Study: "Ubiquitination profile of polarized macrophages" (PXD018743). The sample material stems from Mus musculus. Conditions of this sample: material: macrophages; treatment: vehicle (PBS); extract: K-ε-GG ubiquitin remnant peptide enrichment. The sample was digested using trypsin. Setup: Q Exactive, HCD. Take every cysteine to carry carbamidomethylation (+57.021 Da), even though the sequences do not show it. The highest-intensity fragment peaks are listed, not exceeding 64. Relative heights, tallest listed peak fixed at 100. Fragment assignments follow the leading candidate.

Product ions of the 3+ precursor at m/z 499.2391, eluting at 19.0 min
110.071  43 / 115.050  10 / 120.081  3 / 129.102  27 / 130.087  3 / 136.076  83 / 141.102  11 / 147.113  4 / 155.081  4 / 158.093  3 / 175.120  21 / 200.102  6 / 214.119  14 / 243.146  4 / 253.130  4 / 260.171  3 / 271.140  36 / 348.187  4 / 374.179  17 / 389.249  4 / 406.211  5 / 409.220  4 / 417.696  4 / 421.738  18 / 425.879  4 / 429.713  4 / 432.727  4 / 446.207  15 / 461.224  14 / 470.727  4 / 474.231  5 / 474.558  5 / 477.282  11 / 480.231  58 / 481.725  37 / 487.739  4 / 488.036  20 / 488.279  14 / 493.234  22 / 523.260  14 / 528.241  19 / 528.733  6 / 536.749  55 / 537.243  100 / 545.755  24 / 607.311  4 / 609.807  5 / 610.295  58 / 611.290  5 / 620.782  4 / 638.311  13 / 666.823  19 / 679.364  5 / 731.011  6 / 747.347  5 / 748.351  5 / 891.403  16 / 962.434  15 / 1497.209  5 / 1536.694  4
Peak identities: imm(H) at 110.071, imm(F) at 120.081, imm(Y) at 136.076, y1-NH3 at 158.093, y1 at 175.120, internal QA at 200.102, y4-H2O++ at 253.130, y6++ at 374.179, b2 at 406.211, y3 at 409.220, y7++ at 417.696, y8++ at 446.207, y9++ at 481.725, precursor-H2O+++ at 493.234, y4 at 523.260, y10-H2O++ at 536.749, y10-NH3++ at 537.243, y10++ at 545.755, y5 at 610.295, y11++ at 666.823, y6 at 747.347, precursor++ at 748.351, y8 at 891.403, y9 at 962.434
Top candidate: YK(gg)QAGSHSNSFR - high, 99%
Chemical formula: C63H94N22O21 | Error: -0.6 ppm | Bonds covered: 10 of 11 | Order not fixed by the main ion series: S10-F11